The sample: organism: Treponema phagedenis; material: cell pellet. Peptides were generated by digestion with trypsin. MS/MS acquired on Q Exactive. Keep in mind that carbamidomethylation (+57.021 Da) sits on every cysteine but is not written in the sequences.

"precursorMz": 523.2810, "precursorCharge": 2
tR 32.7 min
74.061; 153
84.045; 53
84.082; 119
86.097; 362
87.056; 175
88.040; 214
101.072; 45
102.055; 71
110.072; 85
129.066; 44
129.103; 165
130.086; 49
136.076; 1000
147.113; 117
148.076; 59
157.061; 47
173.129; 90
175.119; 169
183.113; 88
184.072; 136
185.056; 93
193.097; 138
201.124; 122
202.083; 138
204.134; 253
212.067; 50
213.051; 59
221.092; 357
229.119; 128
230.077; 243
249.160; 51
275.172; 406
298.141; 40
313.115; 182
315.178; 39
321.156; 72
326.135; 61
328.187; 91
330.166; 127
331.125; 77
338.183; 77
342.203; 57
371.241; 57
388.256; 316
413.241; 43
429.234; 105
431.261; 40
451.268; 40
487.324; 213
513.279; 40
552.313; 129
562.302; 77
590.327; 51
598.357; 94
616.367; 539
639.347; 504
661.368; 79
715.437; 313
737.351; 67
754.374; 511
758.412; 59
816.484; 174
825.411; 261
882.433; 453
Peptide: NDTVEVIAGK (99%)
Mods: none | Precursor mass error: +2.2 ppm | Cleavages seen: 8 of 9 | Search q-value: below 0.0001 | Measured neutral mass: 1044.547 Da
What each peak is:
ion	m/z
y6	616.367
y3	275.172
imm(L/I)	86.097
y4	388.256
y7	715.437
y2	204.134
b2	230.077
imm(D)	88.040
y5	487.324
b3-H2O	313.115
a1	87.056
y8	816.484
y1-H2O	129.103
imm(T)	74.061
a2	202.083
internal VE	229.119
internal TVE	330.166
internal TV	201.124
imm(K-NH3)	84.082
y1	147.113
internal TVEV	429.234
y6-H2O	598.357
internal VEV	328.187
internal TV-CO	173.129
internal TV-H2O	183.113
b3	331.125
imm(E)	102.055
b2-NH3	213.051
internal EVI	342.203
imm(E-H2O)	84.045
b2-H2O	212.067
y1-NH3	130.086
internal AG-CO	101.072
internal AG	129.066
internal EVIA	413.241